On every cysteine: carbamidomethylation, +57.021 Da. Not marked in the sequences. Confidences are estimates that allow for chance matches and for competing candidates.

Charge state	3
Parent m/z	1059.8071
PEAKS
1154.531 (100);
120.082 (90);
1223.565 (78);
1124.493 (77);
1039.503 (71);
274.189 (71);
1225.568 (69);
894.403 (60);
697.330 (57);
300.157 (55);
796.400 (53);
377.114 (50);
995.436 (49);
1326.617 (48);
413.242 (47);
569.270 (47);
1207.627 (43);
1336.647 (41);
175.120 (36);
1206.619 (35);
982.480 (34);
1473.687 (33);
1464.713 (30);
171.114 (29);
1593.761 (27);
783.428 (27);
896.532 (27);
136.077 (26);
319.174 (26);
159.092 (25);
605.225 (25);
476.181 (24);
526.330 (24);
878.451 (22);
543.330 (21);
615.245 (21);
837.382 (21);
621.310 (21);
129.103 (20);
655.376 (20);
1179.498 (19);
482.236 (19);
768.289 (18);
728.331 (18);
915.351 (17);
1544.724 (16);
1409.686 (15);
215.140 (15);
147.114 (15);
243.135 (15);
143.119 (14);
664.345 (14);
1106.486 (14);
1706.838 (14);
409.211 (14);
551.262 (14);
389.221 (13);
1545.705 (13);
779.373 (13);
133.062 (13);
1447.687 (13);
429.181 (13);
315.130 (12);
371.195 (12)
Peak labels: 1154.531 y10; 120.082 F immonium; 1039.503 y9; 1225.568 y11; 697.330 y6; 796.400 y7; 377.114 b3; 1326.617 y12; 569.270 y5; 175.120 y1; 982.480 y8; 1473.687 y13; 136.077 Y immonium; 319.174 y3; 159.092 W immonium; 605.225 b5; 476.181 b4; 482.236 y4; 768.289 b6; 915.351 b7; 1544.724 y14; 551.262 y5-H2O; 779.373 y7-NH3; 315.130 int(GEQ); 371.195 int(EQL)
Top hit: NDM[+15.9949]VEYFGEQLSGFAFTAN[+0.9840]GWVQSYGSR, almost certain
Mods: oxidation on M3 and deamidation on N19; Molecular formula: C142H197N35O47S; Intensity explained: 46%; Bond coverage: 18 of 27; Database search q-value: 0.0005; Precursor neutral mass: 3176.399 Da; Residues the ladder does not order: N1-M3, G8-F14, G26-S27

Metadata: Taxonomy: Arabidopsis thaliana. The sample: strain: Col-0; genotype: wild type; material: seedlings (cotyledons); treatment: lincomycin; time: 6 days after sowing; extract: soluble protein fraction. Enzyme used for proteolysis: trypsin. The peptides were measured on Q Exactive.